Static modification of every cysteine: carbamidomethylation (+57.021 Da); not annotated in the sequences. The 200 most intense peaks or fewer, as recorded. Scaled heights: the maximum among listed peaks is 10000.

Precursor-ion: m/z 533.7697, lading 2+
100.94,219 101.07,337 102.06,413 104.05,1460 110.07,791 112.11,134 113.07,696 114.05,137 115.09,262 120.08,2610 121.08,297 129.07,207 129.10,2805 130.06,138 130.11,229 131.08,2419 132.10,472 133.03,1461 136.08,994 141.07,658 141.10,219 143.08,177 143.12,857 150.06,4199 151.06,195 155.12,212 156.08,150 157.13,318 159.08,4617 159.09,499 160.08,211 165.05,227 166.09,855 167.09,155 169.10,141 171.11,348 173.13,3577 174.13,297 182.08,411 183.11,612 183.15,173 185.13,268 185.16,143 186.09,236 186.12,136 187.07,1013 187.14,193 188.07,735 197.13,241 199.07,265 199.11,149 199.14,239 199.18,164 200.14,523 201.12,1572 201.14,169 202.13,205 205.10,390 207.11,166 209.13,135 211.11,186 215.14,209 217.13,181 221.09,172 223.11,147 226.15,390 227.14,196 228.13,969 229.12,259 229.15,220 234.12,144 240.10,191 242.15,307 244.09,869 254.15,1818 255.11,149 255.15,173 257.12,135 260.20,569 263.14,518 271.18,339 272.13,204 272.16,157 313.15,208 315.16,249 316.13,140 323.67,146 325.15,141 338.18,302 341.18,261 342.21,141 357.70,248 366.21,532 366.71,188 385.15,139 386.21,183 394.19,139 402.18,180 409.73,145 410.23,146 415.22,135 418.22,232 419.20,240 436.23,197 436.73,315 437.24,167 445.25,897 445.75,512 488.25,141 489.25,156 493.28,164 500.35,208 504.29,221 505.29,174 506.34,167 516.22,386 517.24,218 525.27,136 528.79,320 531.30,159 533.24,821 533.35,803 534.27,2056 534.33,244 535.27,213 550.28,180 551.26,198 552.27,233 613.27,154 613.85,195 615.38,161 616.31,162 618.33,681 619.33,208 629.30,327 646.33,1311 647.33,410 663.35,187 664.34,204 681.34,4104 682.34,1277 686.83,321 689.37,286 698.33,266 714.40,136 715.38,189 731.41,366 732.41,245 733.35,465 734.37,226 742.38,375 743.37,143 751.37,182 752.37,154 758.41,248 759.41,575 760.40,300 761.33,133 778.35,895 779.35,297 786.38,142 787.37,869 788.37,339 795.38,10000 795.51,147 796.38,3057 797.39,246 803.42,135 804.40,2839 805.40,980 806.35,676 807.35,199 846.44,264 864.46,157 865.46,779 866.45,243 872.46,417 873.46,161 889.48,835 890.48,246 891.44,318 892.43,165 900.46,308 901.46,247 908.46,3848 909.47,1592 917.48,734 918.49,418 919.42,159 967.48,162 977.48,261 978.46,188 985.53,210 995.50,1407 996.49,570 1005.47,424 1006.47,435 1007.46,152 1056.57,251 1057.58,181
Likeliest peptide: ASLNFRDIM
ID confidence: 99%
Formula: C46H75N13O14S; Precursor error: -2.7 ppm; Bond coverage: 7 of 8; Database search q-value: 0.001; Protein match: Fatty acid synthase (FASN, P49327); Protein positions: 1569-1577; Species: Homo sapiens; Neutral mass: 1065.525 Da; Residues the ladder does not order: F5-R6
Assigned peaks: 150.06 y_1; 263.14 y_2; 681.34 y_5; 795.38 y_6; 908.46 y_7; 995.50 y_8; 159.08 b_2; 272.16 b_3; 689.37 b_6; 804.40 b_7; 917.48 b_8; 517.24 y_4-17; 778.35 y_6-17; 891.44 y_7-17; 977.48 y_8-18; 978.46 y_8-17; 141.07 b_2-18; 254.15 b_3-18; 787.37 b_7-17; 394.19 b_7-17^2+; 131.08 a_2; 889.48 a_8; 173.13 int. SL-28; 183.11 int. SL-18; 200.14 int. LN-28; 201.12 int. SL; 228.13 int. LN; 229.12 int. DI; 272.13 int. RD; 315.16 int. SLN; 418.22 int. NFR; 419.20 int. FRD; 531.30 int. LNFR; 104.05 Imm-M; 120.08 Imm-F; 121.08 Imm-F 13C; 151.06 y_1 13C; 160.08 b_2 13C; 174.13 int. SL-28 13C; 201.14 int. LN-28 13C; 202.13 int. SL 13C; 255.15 b_3-18 13C; 682.34 y_5 13C; 779.35 y_6-17 13C; 788.37 b_7-17 13C; 796.38 y_6 13C; 797.39 y_6 13C2; 805.40 b_7 13C; 890.48 a_8 13C; 892.43 y_7-17 13C; 909.47 y_7 13C; 918.49 b_8 13C

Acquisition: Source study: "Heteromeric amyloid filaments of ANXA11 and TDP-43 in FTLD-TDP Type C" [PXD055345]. The sample under study is from Homo sapiens. Sample conditions: material: prefrontal cortex, sarkosyl-insoluble filament extract; clinical group: FTLD-TDP type C; extract: sarkosyl-insoluble, chymotrypsin digest; fraction: 4. Proteolysis: chymotrypsin. For these measurements the instrument was Q Exactive Plus and fragmentation was done by HCD.